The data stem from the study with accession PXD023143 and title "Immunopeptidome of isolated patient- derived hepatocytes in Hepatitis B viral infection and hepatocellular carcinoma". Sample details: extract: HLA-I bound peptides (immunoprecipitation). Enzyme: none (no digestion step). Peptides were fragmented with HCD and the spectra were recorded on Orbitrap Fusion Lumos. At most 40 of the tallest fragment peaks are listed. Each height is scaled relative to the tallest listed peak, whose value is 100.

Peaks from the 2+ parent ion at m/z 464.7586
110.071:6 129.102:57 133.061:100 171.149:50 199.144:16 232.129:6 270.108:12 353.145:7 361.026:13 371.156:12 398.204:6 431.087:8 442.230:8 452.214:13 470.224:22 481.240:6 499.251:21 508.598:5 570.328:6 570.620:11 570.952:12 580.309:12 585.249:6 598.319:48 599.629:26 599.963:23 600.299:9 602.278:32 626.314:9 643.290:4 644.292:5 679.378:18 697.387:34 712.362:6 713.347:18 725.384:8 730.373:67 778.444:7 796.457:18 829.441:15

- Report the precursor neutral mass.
  Neutral mass = 2 × (m/z − 1.00728) = 927.503 Da.

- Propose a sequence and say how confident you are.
  VVKPGDTVN [99%]

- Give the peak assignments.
  133.061 y1; 171.149 a2; 199.144 b2; 232.129 y2; 270.108 internal PGD; 371.156 internal PGDT; 398.204 internal KPGD; 470.224 internal PGDTV; 585.249 y6-NH3; 602.278 y6; 679.378 b7-H2O; 697.387 b7; 712.362 y7-H2O; 713.347 y7-NH3; 730.373 y7; 778.444 b8-H2O; 796.457 b8; 829.441 y8

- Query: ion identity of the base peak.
  The signal at m/z 133.061 corresponds to y1, namely the last residue (N), charge 1+.

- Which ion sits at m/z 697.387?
  You are looking at b7 at m/z 697.387, which corresponds to the first 7 residues (VVKPGDT), charge 1+.